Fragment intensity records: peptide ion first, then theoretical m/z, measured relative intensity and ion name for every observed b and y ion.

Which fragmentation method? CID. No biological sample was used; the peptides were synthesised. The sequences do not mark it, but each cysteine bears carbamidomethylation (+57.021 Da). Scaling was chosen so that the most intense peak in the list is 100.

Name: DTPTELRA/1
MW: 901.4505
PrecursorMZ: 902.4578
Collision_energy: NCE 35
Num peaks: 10
314.135 1 b3
359.240 6 y3
415.182 1 b4
488.283 1 y4
544.225 1 b5
589.330 1 y5
657.309 1 b6
686.383 5 y6
787.431 100 y7
813.410 6 b7

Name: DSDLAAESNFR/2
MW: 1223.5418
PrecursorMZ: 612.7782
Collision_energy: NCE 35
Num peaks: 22
175.119 1 y1
203.066 2 b2
318.093 17 b3
322.187 11 y2
397.693 1 y7^2
431.177 22 b4
436.230 16 y3
454.235 1 y8^2
502.214 62 b5
511.749 6 y9^2
523.262 44 y4
555.265 7 y10^2
573.251 37 b6
652.305 54 y5
702.294 32 b7
723.342 100 y6
789.326 14 b8
794.379 68 y7
903.369 7 b9
907.463 7 y8
1022.490 3 y9
1050.438 6 b10

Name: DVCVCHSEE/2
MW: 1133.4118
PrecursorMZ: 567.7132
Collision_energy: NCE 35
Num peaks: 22
215.103 16 b2
251.101 1 y4^2
277.103 2 y2
331.116 1 y5^2
364.135 2 y3
375.133 28 b3
380.650 1 y6^2
386.149 1 b6^2
429.665 2 b7^2
460.665 100 y7^2
474.202 16 b4
494.187 23 b8^2
501.194 16 y4
510.200 21 y8^2
634.232 7 b5
661.225 49 y5
760.293 41 y6
771.291 7 b6
858.323 9 b7
920.324 69 y7
987.366 55 b8
1019.392 1 y8

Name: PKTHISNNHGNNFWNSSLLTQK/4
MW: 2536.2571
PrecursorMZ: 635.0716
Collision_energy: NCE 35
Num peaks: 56
222.131 1 b6^3
245.155 3 y4^2
275.171 3 y2
289.176 1 b5^2
298.159 1 b8^3
301.697 2 y5^2
332.692 2 b6^2
345.213 2 y6^2
376.219 16 y3
388.729 6 y7^2
389.714 2 b7^2
438.881 4 b12^3
445.751 15 y8^2
446.735 2 b8^2
487.904 6 b13^3
489.303 22 y4
515.265 7 b9^2
538.790 10 y9^2
543.776 3 b10^2
549.274 12 y14^3
549.931 100 b14^3
587.945 37 b15^3
602.387 31 y5
616.956 96 b16^3
625.303 6 y16^3
645.966 14 b17^3
654.314 2 y17^3
657.819 12 b12^2
664.378 3 b6
683.661 26 b18^3
689.419 19 y6
692.008 3 y18^3
721.356 41 b19^3
726.367 3 y12^2
731.353 64 b13^2
737.695 2 y19^3
771.377 1 y20^3
776.451 26 y7
778.421 4 b7
823.408 4 y14^2
824.392 21 b14^2
880.429 2 y15^2
881.414 19 b15^2
890.494 30 y8
892.464 6 b8
924.930 3 b16^2
937.451 2 y16^2
968.446 3 b17^2
980.967 1 y17^2
1024.988 9 b18^2
1029.522 2 b9
1037.509 2 y18^2
1076.573 8 y9
1081.530 1 b19^2
1106.038 1 y19^2
1156.562 4 y20^2